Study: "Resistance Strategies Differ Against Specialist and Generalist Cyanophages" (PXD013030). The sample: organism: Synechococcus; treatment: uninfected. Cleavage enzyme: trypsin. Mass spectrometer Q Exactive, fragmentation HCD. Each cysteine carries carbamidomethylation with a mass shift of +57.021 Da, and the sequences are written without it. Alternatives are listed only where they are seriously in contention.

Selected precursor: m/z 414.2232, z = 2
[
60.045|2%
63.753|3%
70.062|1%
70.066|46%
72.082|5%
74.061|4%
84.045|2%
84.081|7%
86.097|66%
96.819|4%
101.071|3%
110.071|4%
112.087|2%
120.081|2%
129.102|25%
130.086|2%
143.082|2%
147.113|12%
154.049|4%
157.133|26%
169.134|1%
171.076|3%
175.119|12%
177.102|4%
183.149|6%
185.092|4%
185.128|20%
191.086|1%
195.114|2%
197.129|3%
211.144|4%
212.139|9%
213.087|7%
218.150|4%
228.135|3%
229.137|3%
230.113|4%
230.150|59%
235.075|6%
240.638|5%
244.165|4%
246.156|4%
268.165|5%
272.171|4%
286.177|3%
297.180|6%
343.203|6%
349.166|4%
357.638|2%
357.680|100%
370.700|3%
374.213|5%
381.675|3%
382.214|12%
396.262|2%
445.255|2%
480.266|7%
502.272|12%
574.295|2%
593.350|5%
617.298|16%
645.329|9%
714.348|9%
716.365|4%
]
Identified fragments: 357.680 -> y6++ | 86.097 -> L/I immonium | 70.066 -> P immonium | 617.298 -> y5 | 502.272 -> y4 | 175.119 -> y1 | 714.348 -> y6 | 213.087 -> PD internal | 183.149 -> a2 | 374.213 -> y3 | 246.156 -> y2 | 349.166 -> y6-NH3++ | 185.092 -> PD-CO internal | 211.144 -> b2 | 101.071 -> Q immonium | 84.045 -> Q-NH3 immonium | 112.087 -> R-NH3 immonium
Proposed peptide: LPDQQAR 99%
PTMs: none | Chemical formula: C34H58N12O12 | Intensity explained: 49% | Bond coverage: 6 of 6 | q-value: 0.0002 | Observed mass: 826.432 Da | Order not shown by the fragments: none